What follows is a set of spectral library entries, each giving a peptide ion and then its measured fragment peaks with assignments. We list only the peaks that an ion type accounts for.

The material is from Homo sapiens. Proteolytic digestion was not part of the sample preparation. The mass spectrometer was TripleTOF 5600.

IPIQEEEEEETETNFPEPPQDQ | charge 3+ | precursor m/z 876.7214
- 584.27 100 "y5"
- 438.20 28 "int(PPQD)"
- 968.46 26 "b8"
- 1309.58 26 "b11-H2O"
- 1097.52 20 "b9"
- 1226.55 19 "b10"
- 810.38 18 "y7"
- 1438.64 16 "b12-H2O"
- 566.26 16 "y5-H2O"
- 323.17 16 "int(PPQ)"
- 487.22 14 "y4"
- 226.12 13 "int(PQ)"
- 262.10 13 "y2"
- 341.15 11 "int(PQD)"
- 581.33 10 "b5"
- 1327.59 10 "b11"
- 839.43 9 "b7"
- 1653.73 9 "b14-H2O"
- 710.38 9 "b6"
- 452.28 8 "b4"
- 339.20 8 "int(PIQ)"
- 231.10 8 "int(ET)"
- 957.43 8 "y8"
- 1897.88 7 "b16-H2O"
- 216.10 7 "int(TN)"
- 130.05 7 "y1-NH3"
- 372.15 7 "y3-H2O"
Probability: 99%

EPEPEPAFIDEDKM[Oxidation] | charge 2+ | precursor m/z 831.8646
- 1081.48 100 "y9"
- 1307.59 85 "y11"
- 766.33 82 "y6"
- 1017.48 70 "y9-CH4SO"
- 227.10 70 "b2"
- 913.40 60 "y7"
- 653.23 56 "y5"
- 409.18 54 "y3"
- 564.21 47 "b5-H2O"
- 209.09 46 "b2-H2O"
- 453.19 45 "b4"
- 849.40 37 "y7-CH4SO"
- 654.29 31 "y11 2+"
- 395.18 30 "int(PEPA)"
- 1254.55 28 "b11"
Probability: 99%